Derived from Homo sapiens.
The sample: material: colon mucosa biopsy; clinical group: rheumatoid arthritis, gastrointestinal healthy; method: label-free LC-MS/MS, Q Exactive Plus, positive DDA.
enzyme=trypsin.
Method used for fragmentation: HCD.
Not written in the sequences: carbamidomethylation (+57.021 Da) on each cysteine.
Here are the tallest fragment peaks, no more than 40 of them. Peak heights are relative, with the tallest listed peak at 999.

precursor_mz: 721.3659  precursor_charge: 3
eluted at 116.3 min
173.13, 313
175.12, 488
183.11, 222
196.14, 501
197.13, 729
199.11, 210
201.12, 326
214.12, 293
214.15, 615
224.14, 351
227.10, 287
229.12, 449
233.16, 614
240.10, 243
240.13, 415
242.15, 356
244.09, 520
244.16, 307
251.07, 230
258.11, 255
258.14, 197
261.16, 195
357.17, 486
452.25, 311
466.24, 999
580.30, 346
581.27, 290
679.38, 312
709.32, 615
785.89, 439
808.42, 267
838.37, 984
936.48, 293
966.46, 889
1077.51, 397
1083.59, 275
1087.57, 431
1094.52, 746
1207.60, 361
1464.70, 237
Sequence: QLLDQVEQIQKEQDYQR as its M+1 isotope
ID confidence: 90%
Mods: none | Theoretical neutral mass: 2160.0811 Da | Explained intensity: 68% | Source protein: Transmembrane emp24 domain-containing protein 4 (TMED4, Q7Z7H5) | Species: Homo sapiens
Annotated peaks: y1 at 175.12; int. LD-CO at 201.12; a2 at 214.15; b2-H2O at 224.14; int. LD at 229.12; int. EQ-H2O at 240.10; int. KE-H2O at 240.13; b2 at 242.15; int. DQ at 244.09; int. EQ at 258.11; int. KE at 258.14; int. LDQ at 357.17; b4-H2O at 452.25; y3 at 466.24; b5-H2O at 580.30; y4 at 581.27; b6-H2O at 679.38; y5 at 709.32; b7-H2O at 808.42; y6 at 838.37; b8-H2O at 936.48; y7 at 966.46; y8 at 1094.52; y9 at 1207.60; y11 at 1464.70